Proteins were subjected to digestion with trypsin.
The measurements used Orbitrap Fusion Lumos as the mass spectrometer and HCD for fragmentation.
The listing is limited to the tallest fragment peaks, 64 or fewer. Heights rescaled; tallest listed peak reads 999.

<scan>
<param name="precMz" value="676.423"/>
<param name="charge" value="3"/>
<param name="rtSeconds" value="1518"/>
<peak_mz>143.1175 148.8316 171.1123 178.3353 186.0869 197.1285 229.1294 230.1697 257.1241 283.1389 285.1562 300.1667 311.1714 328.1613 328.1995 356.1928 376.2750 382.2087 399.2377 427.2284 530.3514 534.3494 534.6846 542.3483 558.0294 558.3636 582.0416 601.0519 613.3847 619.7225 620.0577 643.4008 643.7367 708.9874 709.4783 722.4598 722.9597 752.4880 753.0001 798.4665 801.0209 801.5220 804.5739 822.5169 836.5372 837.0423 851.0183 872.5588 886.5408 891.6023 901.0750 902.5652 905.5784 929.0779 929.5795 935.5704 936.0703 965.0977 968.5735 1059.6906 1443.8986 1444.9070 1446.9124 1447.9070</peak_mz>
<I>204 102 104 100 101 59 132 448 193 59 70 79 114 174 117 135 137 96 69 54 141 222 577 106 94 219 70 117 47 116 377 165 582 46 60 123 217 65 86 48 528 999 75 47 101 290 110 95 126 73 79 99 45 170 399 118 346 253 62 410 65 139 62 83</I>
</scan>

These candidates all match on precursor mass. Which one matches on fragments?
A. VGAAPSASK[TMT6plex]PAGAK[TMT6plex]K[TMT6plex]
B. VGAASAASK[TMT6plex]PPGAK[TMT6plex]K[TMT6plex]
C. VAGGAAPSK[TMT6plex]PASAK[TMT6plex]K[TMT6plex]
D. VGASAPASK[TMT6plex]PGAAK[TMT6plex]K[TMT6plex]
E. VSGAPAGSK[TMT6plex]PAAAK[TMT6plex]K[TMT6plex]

VAGGAAPSK[TMT6plex]PASAK[TMT6plex]K[TMT6plex], labeled C.

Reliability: confident
Annotated peaks:
801.5220  y9²⁺+i
801.0209  y9²⁺
230.1697  whole tag
1059.6906  y6
143.1175  a2
257.1241  int AGGA
929.0779  y13²⁺
643.4008  y14³⁺
530.3514  y6²⁺
376.2750  y1
356.1928  b5
328.1995  a5
619.7225  y13³⁺
542.3483  int PSK[TMT6plex]
171.1123  b2
836.5372  y10²⁺
186.0869  int AGG
804.5739  y3
891.6023  y4
285.1562  b4
399.2377  a6
752.4880  y8²⁺
968.5735  b9
427.2284  b6
613.3847  int APSK[TMT6plex]
708.9874  y7²⁺